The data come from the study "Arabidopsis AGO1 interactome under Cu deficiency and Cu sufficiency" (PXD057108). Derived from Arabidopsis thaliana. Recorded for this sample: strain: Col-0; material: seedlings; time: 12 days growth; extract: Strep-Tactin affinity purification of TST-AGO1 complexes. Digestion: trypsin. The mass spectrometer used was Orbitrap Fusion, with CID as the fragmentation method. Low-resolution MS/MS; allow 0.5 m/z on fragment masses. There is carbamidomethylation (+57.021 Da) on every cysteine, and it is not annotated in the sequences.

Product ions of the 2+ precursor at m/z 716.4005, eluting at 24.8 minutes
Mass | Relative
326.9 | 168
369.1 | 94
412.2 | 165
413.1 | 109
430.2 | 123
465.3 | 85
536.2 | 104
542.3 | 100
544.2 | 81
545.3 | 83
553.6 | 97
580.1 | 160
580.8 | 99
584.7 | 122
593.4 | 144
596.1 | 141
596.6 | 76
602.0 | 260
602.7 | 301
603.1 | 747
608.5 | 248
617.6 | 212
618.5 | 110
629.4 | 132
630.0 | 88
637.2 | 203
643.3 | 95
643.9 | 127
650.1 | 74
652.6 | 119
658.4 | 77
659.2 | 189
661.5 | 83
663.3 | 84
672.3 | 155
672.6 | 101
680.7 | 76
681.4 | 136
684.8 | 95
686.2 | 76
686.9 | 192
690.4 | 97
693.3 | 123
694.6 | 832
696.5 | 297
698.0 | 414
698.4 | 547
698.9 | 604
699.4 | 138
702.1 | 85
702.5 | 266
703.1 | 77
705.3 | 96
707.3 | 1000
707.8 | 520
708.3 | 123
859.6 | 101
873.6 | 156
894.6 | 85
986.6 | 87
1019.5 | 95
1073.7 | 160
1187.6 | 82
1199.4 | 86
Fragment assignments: 707.3 = prec-H2O++, 602.7 = y5, 617.6 = y10++, 1073.7 = b9, 859.6 = y7, 1019.5 = y8, 545.3 = a5
Hits:
1. TPTICKEKDIVK - 95%
Modifications: only the fixed ones
Formula: C62H110N16O20S
Explained intensity: 16%
Residues the ladder does not order: T1-P2, T3-I4, K6-E7, K8-D9, I10-K12